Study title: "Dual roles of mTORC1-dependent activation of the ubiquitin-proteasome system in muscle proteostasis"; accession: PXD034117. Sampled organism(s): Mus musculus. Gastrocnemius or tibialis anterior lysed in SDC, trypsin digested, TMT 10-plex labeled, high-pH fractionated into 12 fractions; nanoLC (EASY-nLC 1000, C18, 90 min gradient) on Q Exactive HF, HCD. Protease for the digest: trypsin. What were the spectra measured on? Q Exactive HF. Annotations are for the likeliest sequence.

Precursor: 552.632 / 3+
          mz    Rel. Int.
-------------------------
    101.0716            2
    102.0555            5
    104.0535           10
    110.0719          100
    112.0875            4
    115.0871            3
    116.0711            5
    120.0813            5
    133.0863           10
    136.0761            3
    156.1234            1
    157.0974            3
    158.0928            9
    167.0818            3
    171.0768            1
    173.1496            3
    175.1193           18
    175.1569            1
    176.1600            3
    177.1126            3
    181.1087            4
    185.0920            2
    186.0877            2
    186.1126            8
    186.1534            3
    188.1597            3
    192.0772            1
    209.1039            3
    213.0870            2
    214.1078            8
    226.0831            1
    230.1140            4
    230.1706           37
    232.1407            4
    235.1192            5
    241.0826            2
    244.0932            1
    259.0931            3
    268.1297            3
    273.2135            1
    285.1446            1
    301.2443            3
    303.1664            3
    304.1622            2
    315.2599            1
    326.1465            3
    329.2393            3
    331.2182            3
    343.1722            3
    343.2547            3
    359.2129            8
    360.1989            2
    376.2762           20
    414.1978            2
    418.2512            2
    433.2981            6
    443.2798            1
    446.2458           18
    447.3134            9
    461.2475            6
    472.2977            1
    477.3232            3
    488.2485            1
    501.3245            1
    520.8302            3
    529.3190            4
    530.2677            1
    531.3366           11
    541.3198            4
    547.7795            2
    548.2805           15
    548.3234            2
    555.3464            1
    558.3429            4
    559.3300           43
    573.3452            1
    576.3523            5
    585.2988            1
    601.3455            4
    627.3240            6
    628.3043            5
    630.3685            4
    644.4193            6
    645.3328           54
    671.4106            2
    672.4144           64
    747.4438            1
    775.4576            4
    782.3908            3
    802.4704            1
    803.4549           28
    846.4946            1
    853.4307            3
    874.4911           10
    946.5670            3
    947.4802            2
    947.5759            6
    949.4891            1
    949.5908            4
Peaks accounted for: 175.1193 (y1+ +R), 232.1407 (y2+ +G), 360.1989 (y3+ +Q), 461.2475 (y4+ +T), 548.2805 (y5+ +S), 645.3328 (y6+ +P), 782.3908 (y7+ +H), 853.4307 (y8+ +A), 359.2129 (b1+ +[TMT6plex]-E), 446.2458 (b2+ +S), 559.3300 (b3+ +L), 672.4144 (b4+ +L), 803.4549 (b5+ +M), 874.4911 (b6+ +A), 158.0928 (y1-NH3+), 343.1722 (y3-NH3+), 530.2677 (y5-H2O+), 627.3240 (y6-H2O+), 628.3043 (y6-NH3+), 541.3198 (b3-H2O+), 331.2182 (a1+), 418.2512 (a2+), 531.3366 (a3+), 644.4193 (a4+), 775.4576 (a5+), 846.4946 (a6+), 157.0974 (int. PS-CO), 167.0818 (int. PS-H2O), 181.1087 (int. AH-CO), 185.0920 (int. PS), 186.0877 (int. QG), 209.1039 (int. AH), 230.1140 (int. TQ), 235.1192 (int. HP), 414.1978 (int. PSTQ), 101.0716 (imm Q), 102.0555 (imm E), 104.0535 (imm M), 110.0719 (imm H), 112.0875 (imm R-NH3), 230.1706 (tag ion)
Call: [TMT6plex]-ESLLMAHPSTQGR
Est. probability: 0.99
Could also be: none close
Share of listed intensity explained: 73%
Backbone bonds with an ion: 12 of 12
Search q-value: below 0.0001
Neutral mass: 1654.874 Da
Order not fixed by the main ion series: none